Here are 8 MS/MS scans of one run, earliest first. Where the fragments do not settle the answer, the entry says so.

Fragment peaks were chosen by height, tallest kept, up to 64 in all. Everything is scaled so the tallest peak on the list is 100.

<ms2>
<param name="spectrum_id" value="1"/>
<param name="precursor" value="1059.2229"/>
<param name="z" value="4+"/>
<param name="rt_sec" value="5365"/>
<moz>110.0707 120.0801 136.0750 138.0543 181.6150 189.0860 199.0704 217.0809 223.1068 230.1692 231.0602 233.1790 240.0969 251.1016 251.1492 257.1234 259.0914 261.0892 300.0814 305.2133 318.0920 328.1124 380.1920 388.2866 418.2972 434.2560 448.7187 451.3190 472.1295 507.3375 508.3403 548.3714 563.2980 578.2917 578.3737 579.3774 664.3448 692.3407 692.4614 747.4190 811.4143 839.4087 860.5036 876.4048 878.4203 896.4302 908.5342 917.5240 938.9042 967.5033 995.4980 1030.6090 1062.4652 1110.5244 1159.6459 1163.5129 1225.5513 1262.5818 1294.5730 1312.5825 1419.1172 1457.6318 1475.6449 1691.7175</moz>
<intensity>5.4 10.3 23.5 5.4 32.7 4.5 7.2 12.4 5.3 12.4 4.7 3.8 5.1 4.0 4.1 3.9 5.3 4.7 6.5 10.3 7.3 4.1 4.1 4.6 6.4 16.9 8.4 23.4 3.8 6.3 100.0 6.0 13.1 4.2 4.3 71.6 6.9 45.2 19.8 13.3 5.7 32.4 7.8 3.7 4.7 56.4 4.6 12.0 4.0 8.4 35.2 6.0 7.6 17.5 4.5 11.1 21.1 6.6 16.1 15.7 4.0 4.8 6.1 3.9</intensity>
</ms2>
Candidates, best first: {"[TMTpro]-EEEFGVDDSYSEQGAQDS[Phospho]PTHLEMMESELAGK[TMTpro]": "high", "[TMTpro]-EEEFGVDDSYSEQGAQDSPT[Phospho]HLEMMESELAGK[TMTpro]": "very low"}
Precursor error: +1.1 ppm | Residues whose order the peaks leave open: S11-E12, Q13-E26, S27-E28
Identified fragments, taking the likeliest candidate: 110.0707 (imm(H)), 120.0801 (imm(F)), 136.0750 (imm(Y)), 189.0860 (internal-SE-CO), 199.0704 (internal-SE-H2O), 217.0809 (internal-SE), 223.1068 (internal-SY-CO), 231.0602 (internal-DD), 251.1016 (internal-SY), 251.1492 (internal-HL), 257.1234 (internal-QGA), 259.0914 (internal-EE), 261.0892 (internal-EM), 300.0814 (internal-DDS-H2O), 305.2133 (cleaved tag), 318.0920 (internal-DDS), 380.1920 (internal-HLE), 434.2560 (b1), 451.3190 (y1), 508.3403 (y2), 563.2980 (b2), 578.2917 (internal-PTHLE), 579.3774 (y3), 664.3448 (a3), 692.3407 (b3), 692.4614 (y4), 811.4143 (a4), 839.4087 (b4), 878.4203 (b5-H2O), 896.4302 (b5), 908.5342 (y6), 967.5033 (a6), 995.4980 (b6), 1110.5244 (b7), 1225.5513 (b8), 1294.5730 (b9-H2O), 1312.5825 (b9), 1419.1172 (b23-H3PO4++), 1457.6318 (b10-H2O), 1475.6449 (b10), 1691.7175 (b12)

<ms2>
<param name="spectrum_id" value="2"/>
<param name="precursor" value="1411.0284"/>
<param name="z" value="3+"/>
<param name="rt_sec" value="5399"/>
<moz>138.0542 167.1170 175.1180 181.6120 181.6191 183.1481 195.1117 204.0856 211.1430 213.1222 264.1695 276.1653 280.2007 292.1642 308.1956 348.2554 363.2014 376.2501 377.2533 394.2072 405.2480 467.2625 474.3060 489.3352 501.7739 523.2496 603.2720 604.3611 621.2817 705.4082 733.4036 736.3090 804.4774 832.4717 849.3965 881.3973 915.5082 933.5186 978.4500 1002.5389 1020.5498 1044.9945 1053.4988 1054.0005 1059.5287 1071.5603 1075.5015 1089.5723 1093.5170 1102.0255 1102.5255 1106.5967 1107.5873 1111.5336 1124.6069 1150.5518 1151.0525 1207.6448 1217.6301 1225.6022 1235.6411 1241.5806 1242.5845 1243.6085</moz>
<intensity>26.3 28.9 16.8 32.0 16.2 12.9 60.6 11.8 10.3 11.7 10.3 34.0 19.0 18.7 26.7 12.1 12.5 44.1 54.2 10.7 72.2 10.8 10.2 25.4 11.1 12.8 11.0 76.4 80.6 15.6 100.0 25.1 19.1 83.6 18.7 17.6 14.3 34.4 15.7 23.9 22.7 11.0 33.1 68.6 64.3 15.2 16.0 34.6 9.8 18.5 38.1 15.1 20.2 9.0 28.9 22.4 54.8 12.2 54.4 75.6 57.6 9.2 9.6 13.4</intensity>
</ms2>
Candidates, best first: {"[TMTpro]-ALDEVTSSQPPPLPPPPPPAQETQEPS[Phospho]PILDSEETR": "high"}
Precursor error: +1.2 ppm | Residues whose order the peaks leave open: P10-S27, P28-I29, S32-E34
Identified fragments: 167.1170 (internal-PP-CO), 175.1180 (y1), 183.1481 (internal-PL-CO), 195.1117 (internal-PP), 211.1430 (internal-PL), 276.1653 (y2), 292.1642 (internal-PPP), 308.1956 (internal-PPL), 348.2554 (a1), 363.2014 (internal-PPPA), 376.2501 (b1), 394.2072 (internal-PPAQ), 405.2480 (internal-PPPL), 489.3352 (b2), 523.2496 (internal-PPAQE), 603.2720 (y5-H2O), 604.3611 (b3), 621.2817 (y5), 705.4082 (a4), 733.4036 (b4), 736.3090 (y6), 804.4774 (a5), 832.4717 (b5), 849.3965 (y7), 915.5082 (b6-H2O), 933.5186 (b6), 1002.5389 (b7-H2O), 1020.5498 (b7), 1053.4988 (y19-H3PO4++), 1054.0005 (y19-H3PO4++ isotope), 1059.5287 (y9), 1089.5723 (b8-H2O), 1102.0255 (y20-H3PO4++), 1102.5255 (y20-H3PO4++ isotope), 1107.5873 (b8), 1150.5518 (y21-H3PO4++), 1151.0525 (y21-H3PO4++ isotope), 1207.6448 (a9), 1217.6301 (b9-H2O), 1225.6022 (y11-H3PO4), 1235.6411 (b9)

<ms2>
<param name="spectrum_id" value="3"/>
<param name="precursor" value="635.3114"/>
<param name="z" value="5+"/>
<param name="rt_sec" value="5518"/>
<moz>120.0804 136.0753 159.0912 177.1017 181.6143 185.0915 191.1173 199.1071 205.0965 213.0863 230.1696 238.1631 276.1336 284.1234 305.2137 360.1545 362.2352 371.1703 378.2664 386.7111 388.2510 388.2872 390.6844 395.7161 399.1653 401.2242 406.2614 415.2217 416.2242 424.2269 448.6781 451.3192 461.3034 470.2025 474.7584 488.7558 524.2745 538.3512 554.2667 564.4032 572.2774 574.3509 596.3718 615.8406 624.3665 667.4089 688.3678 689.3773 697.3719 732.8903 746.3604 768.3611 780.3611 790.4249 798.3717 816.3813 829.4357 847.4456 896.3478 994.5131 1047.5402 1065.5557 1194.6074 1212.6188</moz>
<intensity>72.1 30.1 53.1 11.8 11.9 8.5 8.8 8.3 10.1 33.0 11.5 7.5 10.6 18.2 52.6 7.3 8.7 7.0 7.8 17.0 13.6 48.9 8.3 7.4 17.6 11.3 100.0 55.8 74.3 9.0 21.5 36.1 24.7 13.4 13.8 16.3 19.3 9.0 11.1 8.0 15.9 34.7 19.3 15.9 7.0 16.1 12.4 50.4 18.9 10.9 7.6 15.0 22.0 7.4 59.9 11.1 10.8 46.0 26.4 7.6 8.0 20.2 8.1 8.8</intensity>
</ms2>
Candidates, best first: {"[TMTpro]-TPADTGFAFPDWAYK[TMTpro]PESS[Phospho]PGSR": "moderate", "[TMTpro]-TPADTGFAFPDWAYK[TMTpro]PES[Phospho]SPGSR": "very low"}
Identified fragments, taking the likeliest candidate: 120.0804 (imm(F)), 136.0753 (imm(Y)), 159.0912 (imm(W)), 177.1017 (internal-GF-CO), 185.0915 (internal-PD-CO), 205.0965 (internal-GF), 213.0863 (internal-PD), 276.1336 (internal-GFA), 284.1234 (internal-PAD), 305.2137 (cleaved tag), 360.1545 (internal-FPD), 378.2664 (a1), 399.1653 (internal-PDW), 406.2614 (b1), 416.2242 (y4), 448.6781 (y8++), 470.2025 (internal-PDWA), 572.2774 (y6-H3PO4), 574.3509 (b3), 596.3718 (internal-YK[TMTpro]), 615.8406 (y9-H3PO4++), 667.4089 (internal-AYK[TMTpro]), 689.3773 (b4), 697.3719 (y10-H3PO4++), 732.8903 (y11-H3PO4++), 746.3604 (y10++), 790.4249 (b5), 798.3717 (y8-H3PO4), 829.4357 (b6-H2O), 847.4456 (b6), 896.3478 (y8), 994.5131 (b7), 1047.5402 (b8-H2O), 1065.5557 (b8), 1194.6074 (b9-H2O), 1212.6188 (b9)

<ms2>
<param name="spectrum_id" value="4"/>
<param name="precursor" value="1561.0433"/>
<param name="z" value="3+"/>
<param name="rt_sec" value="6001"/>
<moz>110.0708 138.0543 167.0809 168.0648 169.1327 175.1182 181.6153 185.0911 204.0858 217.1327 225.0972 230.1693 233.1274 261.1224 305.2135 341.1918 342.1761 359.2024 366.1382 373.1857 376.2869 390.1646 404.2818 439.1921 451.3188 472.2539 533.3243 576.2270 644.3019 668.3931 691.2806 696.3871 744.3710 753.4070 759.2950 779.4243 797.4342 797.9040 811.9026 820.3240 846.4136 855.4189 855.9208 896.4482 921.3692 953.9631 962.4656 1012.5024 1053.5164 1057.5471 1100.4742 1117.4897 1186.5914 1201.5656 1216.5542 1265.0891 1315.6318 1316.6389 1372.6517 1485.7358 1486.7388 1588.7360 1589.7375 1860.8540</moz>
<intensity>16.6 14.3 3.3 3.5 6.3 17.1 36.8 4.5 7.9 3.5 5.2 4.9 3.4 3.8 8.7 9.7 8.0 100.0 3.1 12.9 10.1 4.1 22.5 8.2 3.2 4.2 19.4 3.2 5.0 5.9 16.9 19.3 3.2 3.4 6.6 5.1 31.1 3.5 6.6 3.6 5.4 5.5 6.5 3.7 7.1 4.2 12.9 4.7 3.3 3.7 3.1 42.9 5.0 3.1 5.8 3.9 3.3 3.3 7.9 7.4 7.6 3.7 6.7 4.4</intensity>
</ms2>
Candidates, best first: {"[TMTpro]-VEYTPYEEGLHSVDVTYDGSPVPSS[Phospho]PFQVPVTEGC[Carbamidomethyl]DPSR": "low", "[TMTpro]-VEYTPYEEGLHSVDVTYDGS[Phospho]PVPSSPFQVPVTEGC[Carbamidomethyl]DPSR": "very low", "[TMTpro]-VEYTPYEEGLHSVDVTYDGSPVPS[Phospho]SPFQVPVTEGC[Carbamidomethyl]DPSR": "very low"}
Identified fragments, taking the likeliest candidate: 110.0708 (imm(H)), 167.0809 (internal-SP-H2O), 175.1182 (y1), 185.0911 (internal-SP), 225.0972 (internal-HS), 233.1274 (internal-PY-CO), 261.1224 (internal-PY), 305.2135 (cleaved tag), 341.1918 (y3-H2O), 342.1761 (y3-NH3), 359.2024 (y3), 373.1857 (internal-PFQ), 376.2869 (a1), 390.1646 (internal-PYE), 404.2818 (b1), 439.1921 (internal-HSVD), 472.2539 (internal-PFQV), 533.3243 (b2), 576.2270 (internal-PYEEG), 668.3931 (a3), 691.2806 (y6), 696.3871 (b3), 779.4243 (b4-H2O), 797.4342 (b4), 811.9026 (b11++), 820.3240 (y7), 846.4136 (b12-H2O++), 855.4189 (b12++), 855.9208 (b12++ isotope), 921.3692 (y8), 962.4656 (b14++), 1053.5164 (b16-H2O++), 1057.5471 (b6), 1117.4897 (y10), 1186.5914 (b7), 1201.5656 (b18++), 1216.5542 (y11), 1315.6318 (b8), 1316.6389 (b8 isotope), 1372.6517 (b9), 1485.7358 (b10), 1486.7388 (b10 isotope), 1588.7360 (y14), 1589.7375 (y14 isotope)

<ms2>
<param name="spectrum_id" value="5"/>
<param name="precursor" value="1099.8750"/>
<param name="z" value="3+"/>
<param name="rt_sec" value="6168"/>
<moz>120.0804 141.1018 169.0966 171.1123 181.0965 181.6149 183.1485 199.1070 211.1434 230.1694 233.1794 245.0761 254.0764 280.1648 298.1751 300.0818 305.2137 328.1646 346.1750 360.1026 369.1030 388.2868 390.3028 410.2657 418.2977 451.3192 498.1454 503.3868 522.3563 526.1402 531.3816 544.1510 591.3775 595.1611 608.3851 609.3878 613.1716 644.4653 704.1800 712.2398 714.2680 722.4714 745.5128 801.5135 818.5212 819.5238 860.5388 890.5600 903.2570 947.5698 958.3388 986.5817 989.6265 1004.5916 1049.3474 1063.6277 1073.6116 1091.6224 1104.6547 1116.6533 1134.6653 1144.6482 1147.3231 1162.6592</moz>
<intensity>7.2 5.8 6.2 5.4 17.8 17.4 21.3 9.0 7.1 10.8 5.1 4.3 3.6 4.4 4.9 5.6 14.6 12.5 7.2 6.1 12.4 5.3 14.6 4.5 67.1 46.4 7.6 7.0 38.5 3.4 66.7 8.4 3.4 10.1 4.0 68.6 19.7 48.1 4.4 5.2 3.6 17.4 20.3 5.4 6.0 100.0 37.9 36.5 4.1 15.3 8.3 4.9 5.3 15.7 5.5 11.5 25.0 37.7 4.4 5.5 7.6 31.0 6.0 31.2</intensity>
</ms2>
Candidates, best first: {"[TMTpro]-LILTDSGSAPTFC[Carbamidomethyl]S[Phospho]DDEDVAPLSAK[TMTpro]": "low", "[TMTpro]-LILTDSGSAPT[Phospho]FC[Carbamidomethyl]SDDEDVAPLSAK[TMTpro]": "low"}
Identified fragments, taking the likeliest candidate: 120.0804 (imm(F)), 141.1018 (internal-AP-CO), 169.0966 (internal-AP), 171.1123 (internal-VA), 181.0965 (internal-PT-H2O), 183.1485 (internal-PL-CO), 199.1070 (internal-PT), 211.1434 (internal-PL), 245.0761 (internal-DE), 280.1648 (internal-PLS-H2O), 298.1751 (internal-PLS), 305.2137 (cleaved tag), 328.1646 (internal-PTF-H2O), 346.1750 (internal-PTF), 360.1026 (internal-DDE), 390.3028 (a1), 410.2657 (y5++), 418.2977 (b1), 451.3192 (y1), 503.3868 (a2), 522.3563 (y2), 531.3816 (b2), 591.3775 (y3-H2O), 609.3878 (y3), 644.4653 (b3), 722.4714 (y4), 745.5128 (b4), 801.5135 (y5-H2O), 819.5238 (y5), 860.5388 (b5), 890.5600 (y6), 947.5698 (b6), 986.5817 (b7-H2O), 989.6265 (y7), 1004.5916 (b7), 1063.6277 (a8), 1073.6116 (b8-H2O), 1091.6224 (b8), 1104.6547 (y8), 1134.6653 (a9), 1144.6482 (b9-H2O), 1162.6592 (b9)

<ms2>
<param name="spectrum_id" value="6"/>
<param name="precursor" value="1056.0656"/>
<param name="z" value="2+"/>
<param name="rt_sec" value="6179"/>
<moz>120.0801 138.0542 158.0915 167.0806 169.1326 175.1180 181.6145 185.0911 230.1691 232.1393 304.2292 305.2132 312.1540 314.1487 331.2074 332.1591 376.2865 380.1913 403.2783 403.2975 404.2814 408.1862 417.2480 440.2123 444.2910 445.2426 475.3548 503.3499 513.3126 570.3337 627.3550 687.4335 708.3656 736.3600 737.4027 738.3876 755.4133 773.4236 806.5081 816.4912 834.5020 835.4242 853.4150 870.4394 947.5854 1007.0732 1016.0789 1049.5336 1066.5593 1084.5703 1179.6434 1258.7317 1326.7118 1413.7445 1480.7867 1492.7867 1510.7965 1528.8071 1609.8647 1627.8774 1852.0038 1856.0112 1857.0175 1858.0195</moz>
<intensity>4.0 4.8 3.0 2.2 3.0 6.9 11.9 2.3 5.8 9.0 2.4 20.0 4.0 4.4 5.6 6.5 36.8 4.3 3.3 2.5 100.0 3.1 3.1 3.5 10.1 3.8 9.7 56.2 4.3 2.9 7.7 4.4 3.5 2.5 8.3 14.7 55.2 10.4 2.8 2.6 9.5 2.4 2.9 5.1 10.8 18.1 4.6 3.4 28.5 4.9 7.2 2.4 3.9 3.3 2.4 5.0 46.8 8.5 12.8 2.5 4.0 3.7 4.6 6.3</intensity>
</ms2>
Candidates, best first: {"[TMTpro]-VVPSFLPVDQGGS[Phospho]LVGR": "very high"}
Precursor error: +0.9 ppm | Residues whose order the peaks leave open: P3-S4, P7-D9, Q10-S13
Identified fragments: 120.0801 (imm(F)), 158.0915 (y1-NH3), 167.0806 (internal-PS-H2O), 175.1180 (y1), 185.0911 (internal-PS), 232.1393 (y2), 305.2132 (cleaved tag), 312.1540 (internal-PVD), 314.1487 (internal-PSF-H2O), 331.2074 (y3), 332.1591 (internal-PSF), 376.2865 (a1), 404.2814 (b1), 440.2123 (internal-PVDQ), 444.2910 (y4), 445.2426 (internal-PSFL), 475.3548 (a2), 503.3499 (b2), 513.3126 (y5-H3PO4), 570.3337 (y6-H3PO4), 627.3550 (y7-H3PO4), 687.4335 (b4), 755.4133 (y8-H3PO4), 806.5081 (a5), 816.4912 (b5-H2O), 834.5020 (b5), 870.4394 (y9-H3PO4), 947.5854 (b6), 1007.0732 (p-H3PO4++), 1066.5593 (y11-H3PO4), 1179.6434 (y12-H3PO4), 1258.7317 (b9), 1326.7118 (y13-H3PO4), 1413.7445 (y14-H3PO4), 1510.7965 (y15-H3PO4), 1609.8647 (y16-H3PO4)

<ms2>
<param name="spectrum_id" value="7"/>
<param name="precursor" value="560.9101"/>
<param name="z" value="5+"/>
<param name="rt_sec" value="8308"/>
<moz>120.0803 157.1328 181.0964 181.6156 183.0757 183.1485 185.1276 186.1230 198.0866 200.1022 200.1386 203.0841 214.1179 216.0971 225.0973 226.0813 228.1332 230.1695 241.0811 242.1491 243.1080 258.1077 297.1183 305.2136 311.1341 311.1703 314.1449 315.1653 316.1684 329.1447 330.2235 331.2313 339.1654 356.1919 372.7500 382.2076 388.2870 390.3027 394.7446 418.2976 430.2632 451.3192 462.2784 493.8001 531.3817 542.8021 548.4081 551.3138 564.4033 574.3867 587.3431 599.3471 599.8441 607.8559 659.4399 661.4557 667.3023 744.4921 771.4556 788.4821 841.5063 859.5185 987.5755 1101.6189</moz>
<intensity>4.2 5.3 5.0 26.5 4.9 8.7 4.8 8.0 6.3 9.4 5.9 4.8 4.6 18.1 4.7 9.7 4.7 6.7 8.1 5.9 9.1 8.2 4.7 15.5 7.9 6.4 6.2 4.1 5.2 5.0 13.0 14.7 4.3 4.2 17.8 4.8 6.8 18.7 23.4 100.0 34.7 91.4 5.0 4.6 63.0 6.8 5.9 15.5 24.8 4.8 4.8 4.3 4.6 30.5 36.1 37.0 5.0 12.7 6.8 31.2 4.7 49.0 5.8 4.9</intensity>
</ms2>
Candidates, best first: {"[TMTpro]-ILQEAQNLMALTNVDT[Phospho]PLK[TMTpro]": "very high"}
Precursor error: +1.4 ppm | Residues whose order the peaks leave open: L8-T16
Identified fragments: 157.1328 (internal-AL-CO), 185.1276 (internal-AL), 186.1230 (internal-NV-CO), 198.0866 (internal-TN-H2O), 200.1022 (internal-AQ), 200.1386 (internal-NL-CO), 203.0841 (internal-MA), 214.1179 (internal-NV), 216.0971 (internal-TN), 228.1332 (internal-NL), 242.1491 (internal-LQ), 243.1080 (internal-QN), 258.1077 (internal-QE), 305.2136 (cleaved tag), 311.1341 (internal-QEA-H2O), 314.1449 (internal-AQN), 315.1653 (internal-TNV), 316.1684 (internal-LMA), 329.1447 (internal-QEA), 331.2313 (y3++), 356.1919 (internal-QNL), 372.7500 (y4-H3PO4++), 390.3027 (a1), 418.2976 (b1), 430.2632 (y5-H3PO4++), 451.3192 (y1), 531.3817 (b2), 564.4033 (y2), 587.3431 (y8-H3PO4++), 659.4399 (b3), 661.4557 (y3), 744.4921 (y4-H3PO4), 771.4556 (b4-NH3), 788.4821 (b4), 841.5063 (b5-H2O), 859.5185 (b5), 987.5755 (b6), 1101.6189 (b7)

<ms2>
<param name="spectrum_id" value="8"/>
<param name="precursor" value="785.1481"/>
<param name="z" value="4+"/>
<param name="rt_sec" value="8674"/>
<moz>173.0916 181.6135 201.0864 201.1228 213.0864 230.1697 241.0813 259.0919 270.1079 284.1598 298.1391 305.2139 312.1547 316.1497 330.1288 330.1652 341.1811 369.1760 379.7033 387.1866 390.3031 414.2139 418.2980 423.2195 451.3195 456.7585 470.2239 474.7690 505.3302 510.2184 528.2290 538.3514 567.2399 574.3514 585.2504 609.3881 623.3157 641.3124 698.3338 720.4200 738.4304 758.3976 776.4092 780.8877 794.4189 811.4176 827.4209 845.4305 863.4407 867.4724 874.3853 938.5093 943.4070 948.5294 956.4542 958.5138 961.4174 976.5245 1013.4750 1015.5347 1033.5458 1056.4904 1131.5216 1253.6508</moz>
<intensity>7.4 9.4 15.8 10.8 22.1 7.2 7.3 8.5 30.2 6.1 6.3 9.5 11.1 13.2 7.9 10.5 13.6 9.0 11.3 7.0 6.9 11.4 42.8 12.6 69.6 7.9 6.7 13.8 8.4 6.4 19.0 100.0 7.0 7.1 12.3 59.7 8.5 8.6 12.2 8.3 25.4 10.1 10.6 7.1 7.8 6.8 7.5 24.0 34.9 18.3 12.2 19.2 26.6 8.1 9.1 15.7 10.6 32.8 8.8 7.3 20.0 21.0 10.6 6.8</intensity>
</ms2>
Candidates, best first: {"[TMTpro]-LSS[Phospho]SDSIGPDVTDILSDIAEEASK[TMTpro]": "moderate", "[TMTpro]-LSSS[Phospho]DSIGPDVTDILSDIAEEASK[TMTpro]": "very low"}
Identified fragments, taking the likeliest candidate: 173.0916 (internal-AE-CO), 201.0864 (internal-AE), 201.1228 (internal-SI), 213.0864 (internal-PD), 241.0813 (internal-EE-H2O), 259.0919 (internal-EE), 270.1079 (internal-GPD), 298.1391 (internal-DSI-H2O), 305.2139 (cleaved tag), 312.1547 (internal-PDV), 316.1497 (internal-DSI), 330.1288 (internal-AEE), 330.1652 (internal-TDI), 369.1760 (internal-GPDV), 387.1866 (internal-SDIA), 390.3031 (a1), 418.2980 (b1), 451.3195 (y1), 505.3302 (b2), 528.2290 (internal-PDVTD), 538.3514 (y2), 574.3514 (b3-H3PO4), 609.3881 (y3), 641.3124 (internal-PDVTDI), 720.4200 (y4-H2O), 738.4304 (y4), 776.4092 (b5-H3PO4), 780.8877 (p-NH3++++), 863.4407 (b6-H3PO4), 867.4724 (y5), 874.3853 (b5), 938.5093 (y6), 943.4070 (b6-H2O), 961.4174 (b6), 976.5245 (b7-H3PO4), 1033.5458 (b8-H3PO4), 1056.4904 (b7-H2O), 1131.5216 (b8), 1253.6508 (y9)

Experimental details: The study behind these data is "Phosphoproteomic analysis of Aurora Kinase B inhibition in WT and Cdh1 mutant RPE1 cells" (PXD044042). Organism: Homo sapiens. Sample details: strain: RPE1; material: cells; tmt mix: wild type and Cdh1 mutant, barasertib and untreated. Proteins were cut into peptides with trypsin. MS2 spectra: HCD, acquired on Orbitrap Eclipse.